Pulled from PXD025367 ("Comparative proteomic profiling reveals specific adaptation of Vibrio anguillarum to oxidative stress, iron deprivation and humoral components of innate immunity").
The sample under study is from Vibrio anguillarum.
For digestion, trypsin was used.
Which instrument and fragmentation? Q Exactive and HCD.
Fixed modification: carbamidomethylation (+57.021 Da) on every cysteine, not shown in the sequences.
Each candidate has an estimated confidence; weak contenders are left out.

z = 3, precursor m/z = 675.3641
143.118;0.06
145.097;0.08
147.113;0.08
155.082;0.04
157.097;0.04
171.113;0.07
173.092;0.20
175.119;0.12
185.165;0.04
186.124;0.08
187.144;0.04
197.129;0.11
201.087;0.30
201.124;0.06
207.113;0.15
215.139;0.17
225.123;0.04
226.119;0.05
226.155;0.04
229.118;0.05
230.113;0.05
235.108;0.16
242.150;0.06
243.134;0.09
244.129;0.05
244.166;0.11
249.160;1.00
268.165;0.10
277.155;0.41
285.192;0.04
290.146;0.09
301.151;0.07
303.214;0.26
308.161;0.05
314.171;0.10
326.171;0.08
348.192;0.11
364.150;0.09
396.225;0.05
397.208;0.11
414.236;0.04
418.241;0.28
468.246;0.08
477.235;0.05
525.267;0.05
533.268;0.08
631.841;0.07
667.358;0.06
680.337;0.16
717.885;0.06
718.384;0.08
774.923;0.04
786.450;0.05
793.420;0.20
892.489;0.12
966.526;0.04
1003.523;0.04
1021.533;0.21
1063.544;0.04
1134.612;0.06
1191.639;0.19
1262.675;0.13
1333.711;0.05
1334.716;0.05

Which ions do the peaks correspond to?
- 147.113: y1
- 303.214: y2
- 418.241: y3
- 533.268: y4
- 680.337: y5
- 793.420: y6
- 892.489: y7
- 1021.533: y8
- 1134.612: y9
- 1191.639: y10
- 1262.675: y11
- 631.841: y11^2
- 1333.711: y12
- 667.358: y12^2
- 717.885: y13^2
- 277.155: b2
- 348.192: b3
- 477.235: b4
- 1003.523: y8-H2O
- 249.160: a2
- 143.118: internal GI-CO
- 145.097: internal TA-CO
- 155.082: internal TA-H2O
- 171.113: internal GI
- 173.092: internal TA
- 187.144: internal LT-CO
- 197.129: internal LT-H2O
- 201.087: internal AE
- 201.124: internal EV-CO
- 207.113: internal YA-CO
- 215.139: internal LT
- 225.123: internal EL-H2O
- 226.119: internal TAA-H2O
- 229.118: internal EV
- 235.108: internal YA
- 242.150: internal AGI
- 243.134: internal EL
- 244.129: internal TAA
- 301.151: internal TAAG
- 314.171: internal AEL
- 364.150: internal YAE
- 718.384: y13^2 M+1
- 1334.716: y12 M+1

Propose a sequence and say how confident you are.
LYAELTAAGIEVLFDDRK (prob. 99%)

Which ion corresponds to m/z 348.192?
Peak m/z 348.192 -> b3: the first 3 residues (LYA), charge 1+.